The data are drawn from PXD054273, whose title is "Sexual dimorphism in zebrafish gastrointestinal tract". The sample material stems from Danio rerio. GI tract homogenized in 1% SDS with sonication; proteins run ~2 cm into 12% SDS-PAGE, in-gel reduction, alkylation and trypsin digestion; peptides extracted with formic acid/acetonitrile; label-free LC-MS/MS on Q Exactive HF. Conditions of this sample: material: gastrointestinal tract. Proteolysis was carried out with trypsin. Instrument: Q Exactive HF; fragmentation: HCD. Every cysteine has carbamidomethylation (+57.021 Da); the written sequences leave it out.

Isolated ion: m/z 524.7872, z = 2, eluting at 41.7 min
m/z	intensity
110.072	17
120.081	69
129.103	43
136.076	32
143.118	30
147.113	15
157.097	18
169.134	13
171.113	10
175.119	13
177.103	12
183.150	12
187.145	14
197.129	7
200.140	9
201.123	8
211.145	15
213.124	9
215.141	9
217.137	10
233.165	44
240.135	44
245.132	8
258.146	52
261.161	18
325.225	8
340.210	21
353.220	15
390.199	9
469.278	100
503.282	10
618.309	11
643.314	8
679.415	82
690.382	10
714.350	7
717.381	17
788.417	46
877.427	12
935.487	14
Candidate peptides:
1. IFAVDINEK (0.99)
Error: -0.2 ppm
Bond coverage: 7 of 8
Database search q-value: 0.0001
Observed mass: 1047.560 Da
Stretches of unproven order: N7-E8
Annotated peaks:
| m/z | ion |
|---|---|
| 120.081 | F immonium |
| 129.103 | y1-H2O |
| 147.113 | y1 |
| 233.165 | a2 |
| 258.146 | y2-H2O |
| 261.161 | b2 |
| 390.199 | y3 |
| 503.282 | y4 |
| 618.309 | y5 |
| 717.381 | y6 |
| 788.417 | y7 |
| 935.487 | y8 |